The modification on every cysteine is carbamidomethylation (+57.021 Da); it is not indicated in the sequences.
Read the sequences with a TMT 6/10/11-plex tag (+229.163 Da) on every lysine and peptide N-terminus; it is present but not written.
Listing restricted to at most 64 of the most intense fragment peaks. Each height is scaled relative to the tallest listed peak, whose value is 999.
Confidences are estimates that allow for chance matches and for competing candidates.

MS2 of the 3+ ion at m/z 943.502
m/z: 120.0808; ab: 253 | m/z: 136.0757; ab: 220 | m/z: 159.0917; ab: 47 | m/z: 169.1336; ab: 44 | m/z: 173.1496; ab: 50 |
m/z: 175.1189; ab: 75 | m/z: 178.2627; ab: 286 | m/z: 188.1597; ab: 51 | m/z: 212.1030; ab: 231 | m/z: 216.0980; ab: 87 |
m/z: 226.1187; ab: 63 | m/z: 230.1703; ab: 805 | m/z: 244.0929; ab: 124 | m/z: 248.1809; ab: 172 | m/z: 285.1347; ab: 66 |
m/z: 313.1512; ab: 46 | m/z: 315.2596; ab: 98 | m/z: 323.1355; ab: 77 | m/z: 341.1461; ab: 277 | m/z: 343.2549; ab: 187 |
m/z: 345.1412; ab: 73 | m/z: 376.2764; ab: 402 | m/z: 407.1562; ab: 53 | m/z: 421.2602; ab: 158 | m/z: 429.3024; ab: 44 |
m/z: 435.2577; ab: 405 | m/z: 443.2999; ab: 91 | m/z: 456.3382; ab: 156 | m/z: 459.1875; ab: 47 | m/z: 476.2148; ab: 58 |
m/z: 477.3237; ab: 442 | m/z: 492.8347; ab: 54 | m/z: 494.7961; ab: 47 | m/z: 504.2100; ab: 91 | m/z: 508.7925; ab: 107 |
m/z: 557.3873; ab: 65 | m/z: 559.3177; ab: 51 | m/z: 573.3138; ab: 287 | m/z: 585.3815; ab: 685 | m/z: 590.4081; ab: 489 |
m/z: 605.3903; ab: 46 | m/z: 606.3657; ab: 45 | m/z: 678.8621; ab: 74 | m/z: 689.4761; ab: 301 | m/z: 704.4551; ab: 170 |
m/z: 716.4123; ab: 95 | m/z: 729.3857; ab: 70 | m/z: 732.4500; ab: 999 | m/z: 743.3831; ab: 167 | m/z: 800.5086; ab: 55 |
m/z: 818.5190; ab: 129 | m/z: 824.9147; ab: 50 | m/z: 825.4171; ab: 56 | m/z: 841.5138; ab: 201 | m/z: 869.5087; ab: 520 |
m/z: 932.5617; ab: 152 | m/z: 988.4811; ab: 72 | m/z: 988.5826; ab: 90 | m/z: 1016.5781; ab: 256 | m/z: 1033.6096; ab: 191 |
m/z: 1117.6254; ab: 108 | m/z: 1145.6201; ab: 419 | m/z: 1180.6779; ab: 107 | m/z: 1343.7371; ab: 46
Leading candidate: ILEFHFEPNEYFTNEVLTK 99%
Modified residues: only the fixed ones
Molecular formula: C128[13C]8H200N26[15N]2O37
Matched intensity: 85%
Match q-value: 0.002
Precursor neutral mass: 2827.484 Da
Cleavage: one end was not made by the enzyme
Fragment ions: {"120.08": "imm. F", "136.08": "imm. Y", "212.10": "int. PN", "216.10": "int. TN", "230.17": "cleaved tag", "244.09": "int. NE", "285.13": "int. FH", "315.26": "a(1)+", "323.14": "int. EPN-H2O", "341.15": "int. EPN", "343.25": "b(1)+", "345.14": "int. TNE", "376.28": "y(1)+", "407.16": "int. NEY", "435.26": "b(5)++", "456.34": "b(2)+", "477.32": "y(2)+", "504.21": "int. PNEY", "508.79": "b(6)++", "557.39": "a(3)+", "573.31": "b(7)++", "585.38": "b(3)+", "590.41": "y(3)+", "678.86": "b(9)++", "689.48": "y(4)+", "704.46": "a(4)+", "732.45": "b(4)+", "743.38": "b(10)++", "800.51": "y(5)-H2O+", "818.52": "y(5)+", "824.91": "b(11)++", "825.42": "b(11)++ isotope", "841.51": "a(5)+", "869.51": "b(5)+", "932.56": "y(6)+", "988.58": "a(6)+", "1016.58": "b(6)+", "1033.61": "y(7)+", "1117.63": "a(7)+", "1145.62": "b(7)+", "1180.68": "y(8)+", "1343.74": "y(9)+"}

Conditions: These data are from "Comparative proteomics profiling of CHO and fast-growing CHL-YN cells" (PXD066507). The sample under study is from Cricetulus griseus. Sample conditions: tmt channels: CHO-K1-IgG cells, CHL-YN-IgG cells, lung tissue (triplicates); fraction: 12. Proteolytic enzyme: trypsin. Mass spectrometer: Orbitrap Fusion Lumos. Fragmentation method: HCD.